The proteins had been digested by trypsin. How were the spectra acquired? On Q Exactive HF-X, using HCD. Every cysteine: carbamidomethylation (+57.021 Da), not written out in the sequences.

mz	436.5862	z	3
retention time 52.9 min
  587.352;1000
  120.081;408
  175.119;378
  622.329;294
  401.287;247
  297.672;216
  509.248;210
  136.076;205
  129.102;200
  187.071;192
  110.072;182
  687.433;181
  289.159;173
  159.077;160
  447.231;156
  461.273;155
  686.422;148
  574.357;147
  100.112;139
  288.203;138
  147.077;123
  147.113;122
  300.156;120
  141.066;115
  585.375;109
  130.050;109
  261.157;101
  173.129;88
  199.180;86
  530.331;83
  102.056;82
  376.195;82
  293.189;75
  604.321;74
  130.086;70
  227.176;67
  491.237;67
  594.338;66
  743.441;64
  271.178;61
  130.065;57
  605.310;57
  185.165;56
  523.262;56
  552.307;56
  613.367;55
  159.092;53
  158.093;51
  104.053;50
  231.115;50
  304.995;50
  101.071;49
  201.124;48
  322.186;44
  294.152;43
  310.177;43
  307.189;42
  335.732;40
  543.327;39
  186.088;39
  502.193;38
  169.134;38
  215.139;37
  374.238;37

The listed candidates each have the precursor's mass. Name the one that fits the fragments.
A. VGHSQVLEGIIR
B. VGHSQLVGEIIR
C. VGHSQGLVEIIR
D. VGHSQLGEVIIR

VGHSQLVGEIIR, option B. The matched b and y ions number 6 for A, 9 for B, 6 for C and 7 for D.

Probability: 99%
Annotation: y1 at 175.119, y2 at 288.203, y3 at 401.287, y4 at 530.331, y5 at 587.352, y6 at 686.422, b3 at 294.152, b5 at 509.248, b6 at 622.329, y1-NH3 at 158.093, y2-NH3 at 271.178, b5-H2O at 491.237, b6-H2O at 604.321, b6-NH3 at 605.310, a2 at 129.102, a6 at 594.338, int GE-CO at 159.077, int GE at 187.071, int II-CO at 199.180, int II at 227.176, int GEI at 300.156, Q immonium at 101.071, E immonium at 102.056, H immonium at 110.072